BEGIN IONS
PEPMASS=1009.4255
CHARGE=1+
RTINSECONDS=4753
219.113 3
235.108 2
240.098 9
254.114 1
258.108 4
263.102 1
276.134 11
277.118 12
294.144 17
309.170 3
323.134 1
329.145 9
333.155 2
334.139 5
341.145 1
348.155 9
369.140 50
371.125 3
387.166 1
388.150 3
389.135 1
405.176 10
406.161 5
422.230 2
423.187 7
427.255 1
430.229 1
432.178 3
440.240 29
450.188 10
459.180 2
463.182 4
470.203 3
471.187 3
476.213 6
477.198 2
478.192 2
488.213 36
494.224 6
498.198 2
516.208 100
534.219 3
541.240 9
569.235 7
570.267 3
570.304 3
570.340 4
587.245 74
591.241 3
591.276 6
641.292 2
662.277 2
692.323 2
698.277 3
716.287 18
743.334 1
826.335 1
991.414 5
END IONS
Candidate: (-17.03)-QAADFAEQF
ID confidence: 0.99
Modified residues: cyclisation to pyroglutamate on the N-terminus | Calculated monoisotopic mass: 1008.4189 Da | Mass error: -0.6 ppm | Share of listed intensity explained: 77% | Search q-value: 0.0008 | Protein match: CDKN2AIP N-terminal-like protein (CDKN2AIPNL, Q96HQ2) | Protein positions: 19-27 | Residues the ladder does not order: Q1-A3, Q8-F9
Peaks accounted for:
516.21 → b5
587.25 → b6
369.14 → b4
488.21 → a5
716.29 → b7
294.14 → y2
276.13 → y2-H2O
405.18 → y3-H2O
329.15 → AEQ internal
240.10 → EQ-H2O internal
348.16 → FAE internal
569.24 → b6-H2O
423.19 → y3
494.22 → y4
476.21 → y4-H2O
991.41 → precursor-H2O
334.14 → ADF internal
258.11 → EQ internal
463.18 → DFAE internal
698.28 → b7-H2O
219.11 → FA internal
477.20 → y4-NH3
641.29 → y5
498.20 → b5-H2O
235.11 → DF-CO internal
826.34 → b8-H2O
341.15 → a4
254.11 → b3
263.10 → DF internal

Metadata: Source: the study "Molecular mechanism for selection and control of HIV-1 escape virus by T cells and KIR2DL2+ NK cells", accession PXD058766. The study's record names Homo sapiens and Human immunodeficiency virus 1. Conditions of this sample: strain: CD4.221-C*12:02; material: B lymphoblastoid cells; treatment: HIV-1 NL4-3 PolV472A infection; genotype: virus Pol V472A mutant; time: 3 days post infection; extract: HLA class I peptides (W6/32 immunoprecipitation); fraction: odd fraction pool. Was there a digestion step? No, the peptides were measured without protease treatment. The data come from Q Exactive HF.